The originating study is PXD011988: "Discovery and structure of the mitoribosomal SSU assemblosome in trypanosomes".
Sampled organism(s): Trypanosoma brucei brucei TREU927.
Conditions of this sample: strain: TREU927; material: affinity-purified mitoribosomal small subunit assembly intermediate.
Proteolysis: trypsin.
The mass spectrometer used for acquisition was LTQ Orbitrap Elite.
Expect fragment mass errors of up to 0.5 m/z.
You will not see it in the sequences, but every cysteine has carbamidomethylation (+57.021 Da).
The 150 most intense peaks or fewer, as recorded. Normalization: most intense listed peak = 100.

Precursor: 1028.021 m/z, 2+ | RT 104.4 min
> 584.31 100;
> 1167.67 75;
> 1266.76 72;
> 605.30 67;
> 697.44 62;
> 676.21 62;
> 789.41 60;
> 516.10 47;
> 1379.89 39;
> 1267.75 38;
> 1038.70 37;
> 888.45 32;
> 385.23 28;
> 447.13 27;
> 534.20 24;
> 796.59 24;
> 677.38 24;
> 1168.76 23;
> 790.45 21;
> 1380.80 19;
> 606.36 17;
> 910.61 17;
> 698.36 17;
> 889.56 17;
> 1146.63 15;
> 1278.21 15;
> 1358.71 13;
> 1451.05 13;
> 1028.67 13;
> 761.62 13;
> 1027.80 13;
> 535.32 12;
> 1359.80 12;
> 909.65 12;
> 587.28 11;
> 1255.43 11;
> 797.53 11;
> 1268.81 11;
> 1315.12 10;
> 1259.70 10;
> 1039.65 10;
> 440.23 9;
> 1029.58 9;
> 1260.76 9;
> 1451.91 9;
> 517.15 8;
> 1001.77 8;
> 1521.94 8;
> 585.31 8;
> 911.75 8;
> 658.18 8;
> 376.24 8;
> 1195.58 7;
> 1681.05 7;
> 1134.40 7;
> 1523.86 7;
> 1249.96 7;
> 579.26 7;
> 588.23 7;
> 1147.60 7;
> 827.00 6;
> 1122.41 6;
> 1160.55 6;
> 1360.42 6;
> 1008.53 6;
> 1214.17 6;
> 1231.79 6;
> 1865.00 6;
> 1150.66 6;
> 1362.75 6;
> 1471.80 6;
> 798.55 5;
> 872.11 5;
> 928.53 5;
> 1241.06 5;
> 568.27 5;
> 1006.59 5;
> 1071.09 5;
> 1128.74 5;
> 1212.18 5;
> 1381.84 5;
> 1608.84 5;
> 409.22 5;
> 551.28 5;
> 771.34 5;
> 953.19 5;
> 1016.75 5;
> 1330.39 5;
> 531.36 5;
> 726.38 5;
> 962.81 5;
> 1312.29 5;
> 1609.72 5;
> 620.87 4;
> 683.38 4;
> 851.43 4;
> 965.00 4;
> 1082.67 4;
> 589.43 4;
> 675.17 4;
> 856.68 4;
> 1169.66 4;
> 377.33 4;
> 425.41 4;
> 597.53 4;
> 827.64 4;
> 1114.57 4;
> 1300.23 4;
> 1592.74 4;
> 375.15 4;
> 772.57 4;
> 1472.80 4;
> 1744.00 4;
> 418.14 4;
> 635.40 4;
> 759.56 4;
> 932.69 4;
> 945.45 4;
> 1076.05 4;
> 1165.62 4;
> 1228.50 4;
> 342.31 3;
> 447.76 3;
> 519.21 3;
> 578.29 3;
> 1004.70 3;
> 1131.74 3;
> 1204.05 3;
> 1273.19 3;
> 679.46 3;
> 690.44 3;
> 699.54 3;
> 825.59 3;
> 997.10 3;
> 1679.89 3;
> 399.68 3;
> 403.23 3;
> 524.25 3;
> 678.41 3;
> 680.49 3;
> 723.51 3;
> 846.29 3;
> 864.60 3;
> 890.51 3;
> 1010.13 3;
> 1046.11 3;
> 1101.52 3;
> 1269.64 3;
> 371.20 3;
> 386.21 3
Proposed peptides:
- [Gln->pyro-Glu]-QFGSMAALVEELVIHASNR: 99%
Molecular formula: C90H143N25O28S | Intensity explained: 68% | Backbone bonds with an ion: 13 of 18 | Protein's organism: Trypanosoma brucei | Precursor neutral mass: 2054.027 Da | Stretches of unproven order: Q1-S4, S17-R19
Marked peaks:
376.24  y3
447.13  y4
584.31  y5
697.44  y6
796.59  y7
909.65  y8
1038.70  y9
1167.67  y10
1266.76  y11
1379.89  y12
1451.05  y13
1521.94  y14
403.23  b4
534.20  b5
605.30  b6
676.21  b7
789.41  b8
888.45  b9
1146.63  b11
1259.70  b12
1358.71  b13
1471.80  b14
1608.84  b15
1679.89  b16
679.46  y6-H2O
1150.66  y10-NH3
1362.75  y12-NH3
385.23  b4-H2O
516.10  b5-H2O
587.28  b6-H2O
771.34  b8-H2O
375.15  a4
761.62  y14^2 or a8
585.31  y5 iso1
606.36  b6 iso1
677.38  b7 iso1
698.36  y6 iso1
790.45  b8 iso1
797.53  y7 iso1
889.56  b9 iso1
1039.65  y9 iso1
1147.60  b11 iso1
1168.76  y10 iso1
1260.76  b12 iso1
1267.75  y11 iso1
1359.80  b13 iso1
1380.80  y12 iso1
1451.91  y13 iso1
1472.80  b14 iso1
1609.72  b15 iso1